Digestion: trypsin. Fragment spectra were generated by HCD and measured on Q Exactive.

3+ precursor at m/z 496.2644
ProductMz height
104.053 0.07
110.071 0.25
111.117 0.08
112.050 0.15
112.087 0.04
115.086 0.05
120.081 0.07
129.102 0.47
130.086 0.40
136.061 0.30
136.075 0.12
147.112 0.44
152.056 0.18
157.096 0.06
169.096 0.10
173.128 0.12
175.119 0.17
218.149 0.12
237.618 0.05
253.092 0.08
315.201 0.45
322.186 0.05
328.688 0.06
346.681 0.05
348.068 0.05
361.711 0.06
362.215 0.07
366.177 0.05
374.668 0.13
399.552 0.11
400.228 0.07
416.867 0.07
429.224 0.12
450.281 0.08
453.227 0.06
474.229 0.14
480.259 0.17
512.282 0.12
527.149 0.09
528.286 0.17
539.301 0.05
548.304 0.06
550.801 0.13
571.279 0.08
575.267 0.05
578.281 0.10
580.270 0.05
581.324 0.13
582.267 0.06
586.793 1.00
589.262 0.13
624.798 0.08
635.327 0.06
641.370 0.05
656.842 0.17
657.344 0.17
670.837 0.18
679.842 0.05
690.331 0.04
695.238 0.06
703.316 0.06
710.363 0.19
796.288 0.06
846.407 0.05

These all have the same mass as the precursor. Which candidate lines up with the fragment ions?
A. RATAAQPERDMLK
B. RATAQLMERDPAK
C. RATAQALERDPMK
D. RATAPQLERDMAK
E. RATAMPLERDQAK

Final answer: B, RATAQLMERDPAK.

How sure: 99%
Annotation: {"147.112": "y1 +K", "218.149": "y2 +A", "315.201": "y3 +P", "846.407": "y7", "400.228": "b4", "528.286": "b5 +Q", "641.370": "b6 +L", "586.793": "b10(2+)", "670.837": "b12(2+) +PA", "129.102": "y1-H2O", "130.086": "y1-NH3", "571.279": "y10-NH3(2+)", "578.281": "b10-NH3(2+)", "169.096": "internal-PA", "104.053": "Imm-M", "112.087": "Imm-R-NH3"}